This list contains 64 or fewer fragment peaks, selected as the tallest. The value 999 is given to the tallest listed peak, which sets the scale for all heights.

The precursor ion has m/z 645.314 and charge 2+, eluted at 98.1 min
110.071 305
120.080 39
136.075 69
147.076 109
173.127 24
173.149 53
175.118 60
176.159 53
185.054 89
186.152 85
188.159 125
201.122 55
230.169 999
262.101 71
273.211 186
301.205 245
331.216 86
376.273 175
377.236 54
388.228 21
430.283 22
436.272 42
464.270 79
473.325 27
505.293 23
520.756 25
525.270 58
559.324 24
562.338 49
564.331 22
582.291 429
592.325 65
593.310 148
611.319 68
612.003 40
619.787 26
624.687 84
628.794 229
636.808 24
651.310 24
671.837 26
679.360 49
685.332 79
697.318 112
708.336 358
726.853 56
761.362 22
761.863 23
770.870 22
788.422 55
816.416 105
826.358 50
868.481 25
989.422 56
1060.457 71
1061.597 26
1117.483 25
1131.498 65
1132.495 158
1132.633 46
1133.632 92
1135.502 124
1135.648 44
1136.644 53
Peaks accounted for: {"376.273": "y1+", "525.270": "y2+", "582.291": "y3+", "697.318": "y4+", "826.358": "y5+", "989.422": "y6+", "301.205": "b1+", "464.270": "b2+", "593.310": "b3+", "708.336": "b4+", "273.211": "a1+", "436.272": "a2+", "136.075": "immonium Y", "230.169": "whole tag"}
Sequence: (tmt)-AYEDGC(mmts)K(tmt), very high
Intensity explained: 49%
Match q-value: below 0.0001
Precursor neutral mass: 1288.613 Da
Stretches of unproven order: none

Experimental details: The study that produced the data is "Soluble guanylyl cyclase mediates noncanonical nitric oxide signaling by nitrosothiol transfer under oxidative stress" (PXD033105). The study's record names Mus musculus and Rattus norvegicus. The protein sample was treated with trypsin for digestion. MS/MS acquired on Q Exactive HF.